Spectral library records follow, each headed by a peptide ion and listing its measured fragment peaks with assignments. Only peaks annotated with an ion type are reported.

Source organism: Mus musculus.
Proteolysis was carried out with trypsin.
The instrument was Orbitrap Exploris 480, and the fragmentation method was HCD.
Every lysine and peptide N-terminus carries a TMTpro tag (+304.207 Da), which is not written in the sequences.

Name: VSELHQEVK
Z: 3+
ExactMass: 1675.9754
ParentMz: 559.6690
mz_array: [223.157, 230.114, 240.099, 251.151, 258.110, 266.126, 305.216, 376.289, 379.210, 395.169, 395.245, 404.285, 435.756, 451.322, 472.780, 491.317, 499.786, 550.391, 553.994, 555.794, 564.308, 592.365, 602.349, 620.360, 661.423, 679.434, 705.449, 733.445, 789.482, 790.468, 807.493, 842.511, 870.504, 944.551]
intensity_array: [36, 27, 33, 69, 55, 91, 90, 58, 32, 35, 54, 235, 222, 483, 78, 147, 240, 431, 40, 56, 146, 161, 69, 1000, 76, 413, 206, 919, 54, 151, 225, 63, 136, 73]
annotation: ["int LH-CO", "int QE-CO", "int QE-H2O", "int LH", "int QE", "int HQ", "cleaved tag", "a1", "int LHQ", "int HQE", "y4-H2O++", "b1", "b5++", "y1", "y5++", "b2", "b6++", "y2", "p-NH3+++", "b7-NH3++", "b7++", "a3", "b3-H2O", "b3", "y3-H2O", "y3", "a4", "b4", "y4-H2O", "y4-NH3", "y4", "a5", "b5", "y5"]
Estimated confidence: 0.99

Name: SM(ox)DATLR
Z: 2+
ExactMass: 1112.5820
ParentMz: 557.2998
mz_array: [158.093, 175.120, 271.178, 288.205, 305.216, 364.253, 442.275, 460.290, 525.302, 575.317, 590.314, 654.315, 658.356, 725.352, 762.400]
intensity_array: [52, 341, 59, 40, 92, 84, 40, 409, 1000, 56, 146, 37, 34, 35, 97]
annotation: ["y1-NH3", "y1", "y2-NH3", "y2", "cleaved tag", "a1", "y4-H2O", "y4", "p-CH4SO++", "y5", "b3-CH4SO", "b3", "y6-CH4SO", "b4", "b5-CH4SO"]
Estimated confidence: 0.99

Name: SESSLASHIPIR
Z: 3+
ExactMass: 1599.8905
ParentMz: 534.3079
mz_array: [175.120, 305.216, 338.185, 385.257, 498.343, 608.327, 635.402, 667.361, 677.347, 695.356, 722.434, 793.468, 808.446, 879.477]
intensity_array: [794, 728, 238, 1000, 346, 362, 327, 225, 564, 951, 196, 214, 253, 247]
annotation: ["y1", "cleaved tag", "int SHI", "y3", "y4", "b3", "y5", "a4", "b4-H2O", "b4", "y6", "y7", "b5", "b6"]
Estimated confidence: 0.99